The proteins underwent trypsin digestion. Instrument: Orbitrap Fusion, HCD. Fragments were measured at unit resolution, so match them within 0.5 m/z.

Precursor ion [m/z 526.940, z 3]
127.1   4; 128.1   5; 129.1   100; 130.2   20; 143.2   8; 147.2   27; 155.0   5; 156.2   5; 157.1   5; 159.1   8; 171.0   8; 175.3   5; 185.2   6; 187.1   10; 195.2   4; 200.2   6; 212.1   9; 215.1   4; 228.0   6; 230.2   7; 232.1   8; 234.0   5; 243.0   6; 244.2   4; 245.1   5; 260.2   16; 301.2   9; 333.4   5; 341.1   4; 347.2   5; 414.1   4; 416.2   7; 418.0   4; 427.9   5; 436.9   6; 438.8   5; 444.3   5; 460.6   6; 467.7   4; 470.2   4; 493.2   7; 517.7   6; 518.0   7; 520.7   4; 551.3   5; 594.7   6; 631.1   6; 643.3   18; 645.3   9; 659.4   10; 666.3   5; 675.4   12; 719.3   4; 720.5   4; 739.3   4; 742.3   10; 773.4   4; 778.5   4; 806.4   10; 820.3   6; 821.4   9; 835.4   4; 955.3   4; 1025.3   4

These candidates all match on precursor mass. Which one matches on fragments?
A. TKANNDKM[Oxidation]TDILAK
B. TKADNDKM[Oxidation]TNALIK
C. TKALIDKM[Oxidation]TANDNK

Answer: B (TKADNDKM[Oxidation]TNALIK). b and y ions matched: 7 for A, 16 for B and 7 for C.

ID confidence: confident
Ions assigned:
| m/z | ion |
|---|---|
| 129.1 | y1-H2O |
| 147.2 | y1 |
| 260.2 | y2 |
| 675.4 | y12²⁺ |
| 659.4 | y6 |
| 806.4 | y7 |
| 187.1 | y3²⁺ |
| 301.2 | b3 |
| 212.1 | b2-H2O |
| 645.3 | b6 |
| 230.2 | b2 |
| 416.2 | b4 |
| 444.3 | y4 |
| 773.4 | b7 |